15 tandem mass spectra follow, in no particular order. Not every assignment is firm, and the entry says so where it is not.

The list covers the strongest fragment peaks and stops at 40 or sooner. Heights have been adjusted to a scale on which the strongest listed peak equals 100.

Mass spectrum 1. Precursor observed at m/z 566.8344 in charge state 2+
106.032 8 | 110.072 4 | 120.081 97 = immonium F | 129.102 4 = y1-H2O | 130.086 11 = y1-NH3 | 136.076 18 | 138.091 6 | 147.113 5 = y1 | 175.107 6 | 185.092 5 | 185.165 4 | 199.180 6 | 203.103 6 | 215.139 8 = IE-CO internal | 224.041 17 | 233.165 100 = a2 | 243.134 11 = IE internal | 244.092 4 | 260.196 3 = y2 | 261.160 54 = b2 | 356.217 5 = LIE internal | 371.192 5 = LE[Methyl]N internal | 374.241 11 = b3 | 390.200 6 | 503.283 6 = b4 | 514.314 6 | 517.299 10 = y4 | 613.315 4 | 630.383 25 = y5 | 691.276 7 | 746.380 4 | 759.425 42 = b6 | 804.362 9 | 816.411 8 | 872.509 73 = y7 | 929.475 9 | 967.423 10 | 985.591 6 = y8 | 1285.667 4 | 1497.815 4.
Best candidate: FLIELE[Methyl]NLK - 0.90
Cleavages seen: 8 of 8

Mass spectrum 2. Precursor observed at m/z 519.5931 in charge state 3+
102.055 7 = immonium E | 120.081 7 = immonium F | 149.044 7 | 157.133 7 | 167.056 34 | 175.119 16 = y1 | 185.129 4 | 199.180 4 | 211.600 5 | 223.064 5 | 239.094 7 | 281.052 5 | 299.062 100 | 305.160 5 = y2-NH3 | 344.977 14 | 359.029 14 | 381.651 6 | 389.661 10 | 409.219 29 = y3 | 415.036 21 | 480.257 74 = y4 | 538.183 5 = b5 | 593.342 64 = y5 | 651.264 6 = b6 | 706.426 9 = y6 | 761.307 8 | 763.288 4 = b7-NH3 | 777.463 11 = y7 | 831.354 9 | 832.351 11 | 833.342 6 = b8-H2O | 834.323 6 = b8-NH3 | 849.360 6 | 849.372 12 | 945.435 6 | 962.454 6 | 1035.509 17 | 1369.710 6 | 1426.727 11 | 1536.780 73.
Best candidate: QGAEQIEAILASFR with an aluminium ion in place of three protons (+23.958 Da); the site is not settled - 0.90

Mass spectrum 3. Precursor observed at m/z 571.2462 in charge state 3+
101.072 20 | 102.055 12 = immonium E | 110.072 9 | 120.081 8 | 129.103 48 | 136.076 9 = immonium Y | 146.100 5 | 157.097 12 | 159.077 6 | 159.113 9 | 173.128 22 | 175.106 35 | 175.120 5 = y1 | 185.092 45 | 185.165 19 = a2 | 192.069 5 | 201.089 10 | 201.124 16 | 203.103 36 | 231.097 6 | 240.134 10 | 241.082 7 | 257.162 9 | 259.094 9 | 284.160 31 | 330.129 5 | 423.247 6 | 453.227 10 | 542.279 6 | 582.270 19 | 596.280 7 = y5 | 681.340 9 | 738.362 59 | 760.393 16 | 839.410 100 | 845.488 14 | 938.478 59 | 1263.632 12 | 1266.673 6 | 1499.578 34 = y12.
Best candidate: VISWYDNESGYSNR with a sodium ion in place of a proton (+21.982 Da) (unlocalised) - 0.25

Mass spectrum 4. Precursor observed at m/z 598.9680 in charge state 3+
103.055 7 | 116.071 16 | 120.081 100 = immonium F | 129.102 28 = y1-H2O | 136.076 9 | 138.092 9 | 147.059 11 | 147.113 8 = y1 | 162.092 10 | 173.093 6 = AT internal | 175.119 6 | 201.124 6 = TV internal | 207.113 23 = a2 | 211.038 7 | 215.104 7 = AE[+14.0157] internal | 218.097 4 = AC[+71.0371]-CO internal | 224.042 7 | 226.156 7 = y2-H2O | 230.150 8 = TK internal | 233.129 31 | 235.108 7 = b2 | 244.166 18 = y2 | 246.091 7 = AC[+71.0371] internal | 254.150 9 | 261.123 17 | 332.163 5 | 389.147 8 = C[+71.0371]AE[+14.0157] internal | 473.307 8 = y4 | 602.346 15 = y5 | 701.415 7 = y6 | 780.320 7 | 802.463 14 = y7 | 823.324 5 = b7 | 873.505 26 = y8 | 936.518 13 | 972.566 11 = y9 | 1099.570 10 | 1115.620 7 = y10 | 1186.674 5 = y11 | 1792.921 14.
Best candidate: FSEAC[+71.0371]AE[+14.0157]VATVETKPK - 0.40

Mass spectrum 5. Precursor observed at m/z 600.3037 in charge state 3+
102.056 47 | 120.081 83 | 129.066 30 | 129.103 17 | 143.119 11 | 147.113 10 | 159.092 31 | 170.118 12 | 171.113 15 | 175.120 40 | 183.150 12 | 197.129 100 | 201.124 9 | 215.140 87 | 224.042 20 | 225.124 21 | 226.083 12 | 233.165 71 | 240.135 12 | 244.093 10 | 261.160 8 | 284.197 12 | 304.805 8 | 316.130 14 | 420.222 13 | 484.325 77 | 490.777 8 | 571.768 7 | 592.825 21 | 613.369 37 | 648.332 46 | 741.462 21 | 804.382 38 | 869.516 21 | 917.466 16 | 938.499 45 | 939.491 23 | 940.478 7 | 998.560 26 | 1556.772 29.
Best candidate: unknown

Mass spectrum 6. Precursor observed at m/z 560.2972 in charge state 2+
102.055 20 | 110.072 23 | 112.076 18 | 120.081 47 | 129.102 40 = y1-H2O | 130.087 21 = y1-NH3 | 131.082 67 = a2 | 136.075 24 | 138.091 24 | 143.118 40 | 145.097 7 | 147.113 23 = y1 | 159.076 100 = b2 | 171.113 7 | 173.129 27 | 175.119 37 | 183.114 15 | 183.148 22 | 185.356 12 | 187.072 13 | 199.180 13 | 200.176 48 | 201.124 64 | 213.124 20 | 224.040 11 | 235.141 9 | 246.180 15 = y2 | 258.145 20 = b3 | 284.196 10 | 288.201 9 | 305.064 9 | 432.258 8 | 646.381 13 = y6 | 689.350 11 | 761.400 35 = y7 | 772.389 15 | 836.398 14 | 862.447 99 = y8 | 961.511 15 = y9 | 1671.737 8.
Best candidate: SAVTDSE[Methyl]GIVK - 0.85
Cleavages seen: 6 of 10

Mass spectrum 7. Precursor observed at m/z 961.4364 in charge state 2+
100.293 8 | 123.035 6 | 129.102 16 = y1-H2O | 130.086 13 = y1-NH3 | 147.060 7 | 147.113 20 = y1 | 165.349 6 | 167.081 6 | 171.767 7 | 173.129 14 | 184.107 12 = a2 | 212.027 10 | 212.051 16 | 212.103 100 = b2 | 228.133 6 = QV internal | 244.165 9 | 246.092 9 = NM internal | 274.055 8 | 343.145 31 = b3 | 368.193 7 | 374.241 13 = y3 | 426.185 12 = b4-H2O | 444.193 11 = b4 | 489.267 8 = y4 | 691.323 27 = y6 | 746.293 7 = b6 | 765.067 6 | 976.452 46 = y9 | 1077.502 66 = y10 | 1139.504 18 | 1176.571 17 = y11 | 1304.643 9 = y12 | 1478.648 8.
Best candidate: PNMTC[+71.0371]QVTGEVSDDNLK - 0.90

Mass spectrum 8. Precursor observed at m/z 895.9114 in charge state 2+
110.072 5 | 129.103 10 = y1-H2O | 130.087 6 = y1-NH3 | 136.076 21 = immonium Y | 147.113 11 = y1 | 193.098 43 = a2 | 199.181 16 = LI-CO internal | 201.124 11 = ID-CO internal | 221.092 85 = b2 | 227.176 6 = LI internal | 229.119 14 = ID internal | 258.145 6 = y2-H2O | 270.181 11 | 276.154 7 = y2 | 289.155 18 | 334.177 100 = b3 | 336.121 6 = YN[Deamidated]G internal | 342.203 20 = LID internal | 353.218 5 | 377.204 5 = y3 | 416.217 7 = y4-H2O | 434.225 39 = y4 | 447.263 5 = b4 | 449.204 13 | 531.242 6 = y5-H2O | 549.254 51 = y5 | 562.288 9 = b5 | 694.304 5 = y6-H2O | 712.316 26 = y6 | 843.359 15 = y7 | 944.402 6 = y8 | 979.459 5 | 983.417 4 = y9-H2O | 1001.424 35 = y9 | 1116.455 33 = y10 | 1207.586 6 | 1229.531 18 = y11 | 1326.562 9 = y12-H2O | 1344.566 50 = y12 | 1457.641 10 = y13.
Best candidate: GYLIDLDGTMYN[Deamidated]GTEK - 0.99
Cleavages seen: 14 of 15

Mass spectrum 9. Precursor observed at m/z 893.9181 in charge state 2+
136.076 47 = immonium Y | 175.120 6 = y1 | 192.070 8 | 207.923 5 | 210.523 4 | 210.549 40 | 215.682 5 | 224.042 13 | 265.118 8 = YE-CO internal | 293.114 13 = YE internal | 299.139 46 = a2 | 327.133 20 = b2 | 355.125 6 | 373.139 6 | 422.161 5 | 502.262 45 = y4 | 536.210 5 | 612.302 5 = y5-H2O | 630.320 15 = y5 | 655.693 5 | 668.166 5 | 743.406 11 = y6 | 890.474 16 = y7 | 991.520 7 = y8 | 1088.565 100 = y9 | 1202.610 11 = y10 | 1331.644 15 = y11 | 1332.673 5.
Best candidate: YYEENPTFIQPE[Methyl]SR - 0.85
Cleavages seen: 10 of 13

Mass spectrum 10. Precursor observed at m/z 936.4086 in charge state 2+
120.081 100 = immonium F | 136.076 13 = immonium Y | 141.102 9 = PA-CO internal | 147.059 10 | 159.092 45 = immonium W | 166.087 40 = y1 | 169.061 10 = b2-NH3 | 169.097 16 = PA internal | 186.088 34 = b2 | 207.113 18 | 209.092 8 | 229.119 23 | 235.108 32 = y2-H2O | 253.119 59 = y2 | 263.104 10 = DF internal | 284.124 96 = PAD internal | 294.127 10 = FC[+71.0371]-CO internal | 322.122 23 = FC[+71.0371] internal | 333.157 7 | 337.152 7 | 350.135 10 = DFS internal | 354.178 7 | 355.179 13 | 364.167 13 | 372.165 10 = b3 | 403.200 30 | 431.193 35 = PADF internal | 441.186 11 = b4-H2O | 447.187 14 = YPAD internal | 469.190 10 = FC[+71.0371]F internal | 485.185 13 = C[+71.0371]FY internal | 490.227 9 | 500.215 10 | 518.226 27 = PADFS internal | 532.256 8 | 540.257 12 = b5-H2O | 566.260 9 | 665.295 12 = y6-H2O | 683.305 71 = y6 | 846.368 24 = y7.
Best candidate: GQWSVFC[+71.0371]FYPADFSF - 0.90

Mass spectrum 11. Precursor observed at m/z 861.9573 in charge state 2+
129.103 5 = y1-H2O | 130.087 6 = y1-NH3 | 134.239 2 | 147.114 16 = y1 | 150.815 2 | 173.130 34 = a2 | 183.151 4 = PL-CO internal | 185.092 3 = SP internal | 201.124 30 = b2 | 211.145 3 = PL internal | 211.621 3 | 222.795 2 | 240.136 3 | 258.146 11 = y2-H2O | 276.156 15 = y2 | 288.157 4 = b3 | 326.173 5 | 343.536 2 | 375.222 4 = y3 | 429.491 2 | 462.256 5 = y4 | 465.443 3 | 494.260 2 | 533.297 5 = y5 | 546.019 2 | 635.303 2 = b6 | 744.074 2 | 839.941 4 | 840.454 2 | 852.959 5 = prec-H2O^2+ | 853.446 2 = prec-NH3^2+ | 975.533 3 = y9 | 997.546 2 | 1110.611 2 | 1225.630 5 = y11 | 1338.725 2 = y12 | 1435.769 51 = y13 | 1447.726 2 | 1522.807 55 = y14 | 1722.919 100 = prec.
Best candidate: TVSPLDIDTIIASVEK + a sodium ion in place of a proton (+21.982 Da) (site open) - 0.90

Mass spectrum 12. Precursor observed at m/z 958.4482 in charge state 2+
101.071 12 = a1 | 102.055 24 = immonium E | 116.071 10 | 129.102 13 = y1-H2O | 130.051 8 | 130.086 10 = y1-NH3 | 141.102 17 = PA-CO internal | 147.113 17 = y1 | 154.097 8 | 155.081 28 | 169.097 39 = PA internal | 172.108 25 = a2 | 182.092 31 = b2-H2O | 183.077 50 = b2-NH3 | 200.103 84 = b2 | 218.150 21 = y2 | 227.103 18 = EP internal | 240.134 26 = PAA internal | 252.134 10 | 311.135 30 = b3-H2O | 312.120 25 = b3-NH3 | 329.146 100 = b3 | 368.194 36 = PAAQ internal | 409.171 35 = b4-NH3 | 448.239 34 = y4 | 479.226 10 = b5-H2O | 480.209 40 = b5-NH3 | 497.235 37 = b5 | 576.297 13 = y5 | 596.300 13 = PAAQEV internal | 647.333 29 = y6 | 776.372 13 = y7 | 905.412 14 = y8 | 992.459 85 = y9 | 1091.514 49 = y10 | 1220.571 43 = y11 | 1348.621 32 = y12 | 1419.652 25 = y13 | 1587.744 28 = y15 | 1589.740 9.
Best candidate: QAEPAAQEVSEEAQSE[Methyl]AK - 0.90
Cleavages seen: 14 of 17

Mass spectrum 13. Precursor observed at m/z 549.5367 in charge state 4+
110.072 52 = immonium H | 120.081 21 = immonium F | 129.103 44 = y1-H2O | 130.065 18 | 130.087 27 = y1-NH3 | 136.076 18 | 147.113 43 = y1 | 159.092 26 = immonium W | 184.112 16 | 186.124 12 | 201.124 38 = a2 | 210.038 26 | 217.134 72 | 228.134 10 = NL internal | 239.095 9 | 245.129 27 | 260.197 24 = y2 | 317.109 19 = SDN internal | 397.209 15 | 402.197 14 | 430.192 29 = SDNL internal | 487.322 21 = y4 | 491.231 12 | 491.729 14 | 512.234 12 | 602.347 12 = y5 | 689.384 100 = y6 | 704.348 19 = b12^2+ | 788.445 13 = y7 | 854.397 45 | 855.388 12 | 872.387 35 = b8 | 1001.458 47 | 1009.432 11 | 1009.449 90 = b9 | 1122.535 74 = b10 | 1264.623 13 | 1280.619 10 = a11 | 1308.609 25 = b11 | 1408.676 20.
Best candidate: DLDRAN[Ammonia-loss]GFHLWVVSDNLLK - 0.65

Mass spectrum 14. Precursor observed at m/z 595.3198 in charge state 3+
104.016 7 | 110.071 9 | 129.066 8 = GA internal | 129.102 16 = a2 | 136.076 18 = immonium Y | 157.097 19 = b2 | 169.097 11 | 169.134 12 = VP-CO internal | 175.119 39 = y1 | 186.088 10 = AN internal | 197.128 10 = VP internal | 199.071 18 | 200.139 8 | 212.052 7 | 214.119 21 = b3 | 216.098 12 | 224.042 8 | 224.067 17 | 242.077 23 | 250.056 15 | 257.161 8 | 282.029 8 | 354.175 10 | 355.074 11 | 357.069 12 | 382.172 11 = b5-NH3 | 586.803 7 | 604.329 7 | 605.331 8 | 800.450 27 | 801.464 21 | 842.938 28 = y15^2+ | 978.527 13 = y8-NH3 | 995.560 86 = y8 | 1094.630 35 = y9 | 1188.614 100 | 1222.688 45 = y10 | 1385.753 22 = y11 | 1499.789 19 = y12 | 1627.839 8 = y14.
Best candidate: VGGANYQVPVE[Methyl]VRPER - 0.30; else VGGANYQVPVEVRPE[Methyl]R - 0.30; else VGGANYQVPVEVR[Methyl]PER - 0.25
The fragments leave the site open.

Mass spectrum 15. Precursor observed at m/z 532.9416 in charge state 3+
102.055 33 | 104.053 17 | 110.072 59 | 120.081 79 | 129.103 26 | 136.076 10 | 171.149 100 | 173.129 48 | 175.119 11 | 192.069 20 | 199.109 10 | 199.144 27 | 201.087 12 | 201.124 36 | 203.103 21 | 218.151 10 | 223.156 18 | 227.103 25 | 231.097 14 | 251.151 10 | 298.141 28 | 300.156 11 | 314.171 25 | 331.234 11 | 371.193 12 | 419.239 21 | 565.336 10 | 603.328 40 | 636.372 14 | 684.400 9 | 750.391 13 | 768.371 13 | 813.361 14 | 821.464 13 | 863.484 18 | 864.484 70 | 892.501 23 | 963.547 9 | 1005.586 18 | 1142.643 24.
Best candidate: unknown

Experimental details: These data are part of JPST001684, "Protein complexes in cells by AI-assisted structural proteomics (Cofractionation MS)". Species: Bacillus subtilis subsp. subtilis str. 168. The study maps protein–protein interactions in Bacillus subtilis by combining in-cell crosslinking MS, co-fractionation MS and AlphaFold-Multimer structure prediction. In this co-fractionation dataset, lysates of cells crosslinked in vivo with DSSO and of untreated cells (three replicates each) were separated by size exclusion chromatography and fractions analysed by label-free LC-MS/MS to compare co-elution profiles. Peptides were produced with trypsin as the protease. The experiment used Q Exactive as its mass spectrometer.